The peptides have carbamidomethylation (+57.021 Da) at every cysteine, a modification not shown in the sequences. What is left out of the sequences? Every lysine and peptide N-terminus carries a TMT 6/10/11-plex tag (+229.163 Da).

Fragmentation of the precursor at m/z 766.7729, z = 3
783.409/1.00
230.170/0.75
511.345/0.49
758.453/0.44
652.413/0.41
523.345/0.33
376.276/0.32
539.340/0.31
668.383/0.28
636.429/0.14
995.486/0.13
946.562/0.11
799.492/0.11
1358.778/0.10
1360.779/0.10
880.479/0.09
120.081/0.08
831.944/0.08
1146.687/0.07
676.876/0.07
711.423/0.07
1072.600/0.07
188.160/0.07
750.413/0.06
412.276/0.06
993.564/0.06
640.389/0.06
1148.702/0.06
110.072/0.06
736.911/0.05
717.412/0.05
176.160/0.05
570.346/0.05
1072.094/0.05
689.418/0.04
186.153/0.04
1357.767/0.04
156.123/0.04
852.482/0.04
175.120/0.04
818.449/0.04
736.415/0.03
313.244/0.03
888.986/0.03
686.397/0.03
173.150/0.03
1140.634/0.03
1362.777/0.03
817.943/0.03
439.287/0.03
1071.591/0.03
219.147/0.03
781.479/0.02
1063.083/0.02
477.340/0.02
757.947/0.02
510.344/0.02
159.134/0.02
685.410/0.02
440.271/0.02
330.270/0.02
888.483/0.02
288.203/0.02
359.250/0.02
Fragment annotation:
y1	376.276
y2	523.345
y3	636.429
y4	799.492
y5	946.562
y6++	652.413
y8++	758.453
b2	440.271
b3	539.340
b4	668.383
b5	783.409
b7	995.486
b8++	676.876
b9++	750.413
b10++	831.944
b11++	888.483
y1-NH3	359.250
y4-H2O	781.479
a2	412.276
a3	511.345
a4	640.389
internal PDK	570.346
internal PDKF	717.412
internal PDKFY	880.479
internal PDKFYI	993.564
imm(F)	120.081
intact tag	230.170
b11++ isotope	888.986
Candidates, best first:
* D[Dehydrated]IVEDPDKFYIFK, probability 90%
Mods: dehydration on D1
Molecular formula: C102[13C]12H171N18[15N]3O28
Precursor mass error: +2.3 ppm
Share of listed intensity explained: 79%
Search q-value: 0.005
Observed mass: 2297.297 Da
Residues whose order the peaks leave open: D1-I2, P6-D7

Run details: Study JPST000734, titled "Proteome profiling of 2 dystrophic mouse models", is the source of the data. The sample is from Mus musculus. Experimental condition: strain: C57BL/6 background; material: tibialis anterior muscle; health: mixed: healthy and Duchenne muscular dystrophy models; time: 16 weeks of age; multiplexed genotypes: wild type, mdx, mdx52 (3 mice each); fraction: IEF fraction 55. Enzyme used for proteolysis: trypsin. Spectra were acquired by HCD fragmentation; the instrument was Q Exactive.